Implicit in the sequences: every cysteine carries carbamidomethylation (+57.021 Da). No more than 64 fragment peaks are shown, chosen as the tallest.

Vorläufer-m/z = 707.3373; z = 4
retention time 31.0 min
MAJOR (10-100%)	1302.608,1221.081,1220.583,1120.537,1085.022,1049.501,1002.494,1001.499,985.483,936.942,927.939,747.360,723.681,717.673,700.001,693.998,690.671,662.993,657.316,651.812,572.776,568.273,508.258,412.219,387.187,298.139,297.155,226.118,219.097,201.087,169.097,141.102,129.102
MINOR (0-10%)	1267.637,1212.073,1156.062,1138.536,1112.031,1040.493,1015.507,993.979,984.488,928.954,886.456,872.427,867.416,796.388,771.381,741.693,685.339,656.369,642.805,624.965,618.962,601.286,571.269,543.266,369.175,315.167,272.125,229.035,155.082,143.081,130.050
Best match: KKAEGAATEEEGTPKESEPQAAAEPAEA
P(correct): 0.99
Other possibilities: -
Mods: none
Molecular formula: C117H188N32O49
Mass error: -0.1 ppm
Cleavages seen: 16 of 27
Taxon: Homo sapiens
Fragment ions:
mz,ion
201.09,y2-H2O
936.94,b18++
298.14,int(AEP)
723.68,b21+++
387.19,y4
169.10,int(PA)
700.00,b20+++
651.81,b13++
226.12,int(PQ)
1221.08,b24++ isotope
1049.50,b20++
747.36,b22+++
141.10,int(PA-CO)
572.78,b11++
927.94,b18-H2O++
657.32,b19+++
219.10,y2
1302.61,b13
1120.54,b22++
1085.02,b21++
297.16,int(PQA)
129.10,b2++
568.27,int(PQAAAE)
1220.58,b24++
508.26,b10++
985.48,b19++
1156.06,b23++
143.08,int(AA)
571.27,int(PKESE)
369.18,y4-H2O
642.81,b13-H2O++
601.29,b12++
886.46,b9
624.97,b18+++
656.37,b7
272.13,y3-H2O
1040.49,b20-H2O++
1015.51,b10
1212.07,b24-NH3++
1112.03,b22-NH3++
872.43,b17++

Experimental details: The sample under study is from Homo sapiens. Sample details: material: frontal cortex; clinical group: Alzheimer's disease. For digestion, Lys-N was used. How were the spectra acquired? On Orbitrap Eclipse, using HCD.